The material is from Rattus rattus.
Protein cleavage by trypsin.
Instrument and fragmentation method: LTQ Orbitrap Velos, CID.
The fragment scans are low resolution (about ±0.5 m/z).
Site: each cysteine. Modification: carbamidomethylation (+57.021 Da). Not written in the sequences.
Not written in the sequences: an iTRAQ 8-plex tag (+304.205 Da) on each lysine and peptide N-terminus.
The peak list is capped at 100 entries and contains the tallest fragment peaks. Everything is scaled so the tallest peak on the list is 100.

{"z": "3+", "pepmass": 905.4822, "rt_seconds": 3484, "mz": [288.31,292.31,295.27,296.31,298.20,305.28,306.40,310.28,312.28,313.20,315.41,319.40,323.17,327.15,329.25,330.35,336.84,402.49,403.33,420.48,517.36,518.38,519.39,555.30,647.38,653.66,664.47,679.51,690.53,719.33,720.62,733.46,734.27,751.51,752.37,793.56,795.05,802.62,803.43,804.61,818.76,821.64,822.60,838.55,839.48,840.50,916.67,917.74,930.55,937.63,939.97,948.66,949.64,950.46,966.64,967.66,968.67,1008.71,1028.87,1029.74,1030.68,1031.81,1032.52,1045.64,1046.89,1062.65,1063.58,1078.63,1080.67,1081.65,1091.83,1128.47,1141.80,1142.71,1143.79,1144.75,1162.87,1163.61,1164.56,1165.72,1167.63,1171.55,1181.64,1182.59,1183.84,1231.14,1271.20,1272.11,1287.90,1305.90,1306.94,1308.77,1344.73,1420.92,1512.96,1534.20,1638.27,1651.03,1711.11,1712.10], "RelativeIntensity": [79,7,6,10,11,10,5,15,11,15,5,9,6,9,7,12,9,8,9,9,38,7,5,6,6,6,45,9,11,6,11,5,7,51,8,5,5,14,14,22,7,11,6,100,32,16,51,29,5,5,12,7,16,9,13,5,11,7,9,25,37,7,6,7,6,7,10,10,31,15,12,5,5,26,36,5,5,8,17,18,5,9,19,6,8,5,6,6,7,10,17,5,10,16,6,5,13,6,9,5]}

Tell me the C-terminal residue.
Arginine, symbol R.

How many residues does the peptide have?
A total of 21 residues.

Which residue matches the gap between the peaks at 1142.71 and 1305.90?
Taking the difference yields 163.19, in agreement with tyrosine (Y), residue mass 163.06.

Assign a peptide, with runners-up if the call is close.
DAQALLLLYDITNQSSFDNIR (prob. 99%)

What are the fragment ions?
288.31 [y2 +IR] | 517.36 [y4 +DN] | 664.47 [y5 +F] | 751.51 [y6 +S] | 838.55 [y7 +S] | 966.64 [y8 +Q] | 1080.67 [y9 +N] | 1181.64 [y10 +T] | 310.28 [b3++ +DAQ] | 690.53 [b4 +A] | 916.67 [b6 +LL] | 1029.74 [b7 +L] | 1142.71 [b8 +L] | 1305.90 [b9 +Y] | 1420.92 [b10 +D] | 647.38 [y5-NH3] | 733.46 [y6-H2O] | 949.64 [y8-NH3] | 1062.65 [y9-H2O] | 1063.58 [y9-NH3] | 1163.61 [y10-H2O] | 1287.90 [b9-H2O] | 402.49 [y3 or b5++] | 518.38 [y4 13C] | 752.37 [y6 13C] | 839.48 [y7 13C] | 917.74 [b6 13C] | 950.46 [y8-NH3 13C] | 967.66 [y8 13C] | 1081.65 [y9 13C] | 1182.59 [y10 13C]

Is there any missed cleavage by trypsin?
The peptide contains none.